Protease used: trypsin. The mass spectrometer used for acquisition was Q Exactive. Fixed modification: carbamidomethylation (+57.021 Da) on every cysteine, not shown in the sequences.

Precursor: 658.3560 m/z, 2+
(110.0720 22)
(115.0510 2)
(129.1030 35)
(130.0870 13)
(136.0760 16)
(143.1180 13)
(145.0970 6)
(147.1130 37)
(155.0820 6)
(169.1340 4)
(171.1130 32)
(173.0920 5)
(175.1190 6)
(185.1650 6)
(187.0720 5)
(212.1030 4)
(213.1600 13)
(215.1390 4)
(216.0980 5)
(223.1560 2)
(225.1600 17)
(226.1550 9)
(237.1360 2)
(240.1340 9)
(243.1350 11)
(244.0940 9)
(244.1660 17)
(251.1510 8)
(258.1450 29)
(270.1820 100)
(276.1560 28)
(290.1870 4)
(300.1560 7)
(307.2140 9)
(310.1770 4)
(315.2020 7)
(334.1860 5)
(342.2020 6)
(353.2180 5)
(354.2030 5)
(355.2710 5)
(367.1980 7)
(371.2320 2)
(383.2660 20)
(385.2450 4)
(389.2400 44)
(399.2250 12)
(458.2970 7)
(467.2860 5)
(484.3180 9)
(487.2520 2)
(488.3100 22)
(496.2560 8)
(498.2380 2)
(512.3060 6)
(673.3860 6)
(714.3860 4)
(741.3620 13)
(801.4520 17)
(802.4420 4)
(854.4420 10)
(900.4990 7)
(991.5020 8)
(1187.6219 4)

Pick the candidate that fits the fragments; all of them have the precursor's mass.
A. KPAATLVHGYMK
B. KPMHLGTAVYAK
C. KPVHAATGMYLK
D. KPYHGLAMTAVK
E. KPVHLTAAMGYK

Which one? E, KPVHLTAAMGYK. Matches (b and y ions) = 4 for A, 3 for B, 6 for C, 3 for D and 10 for E.

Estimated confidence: 90%
Marked peaks:
Imm-H: 110.0720
y1-H2O: 129.1030
y1-NH3: 130.0870
Imm-Y: 136.0760
y1: 147.1130
b2: 226.1550
b3-H2O: 307.2140
y2: 310.1770
int(PVH): 334.1860
y3: 367.1980
y9-H2O²⁺: 487.2520
y9²⁺: 496.2560
y4: 498.2380
y7: 741.3620
y8: 854.4420
y9: 991.5020
y11: 1187.6219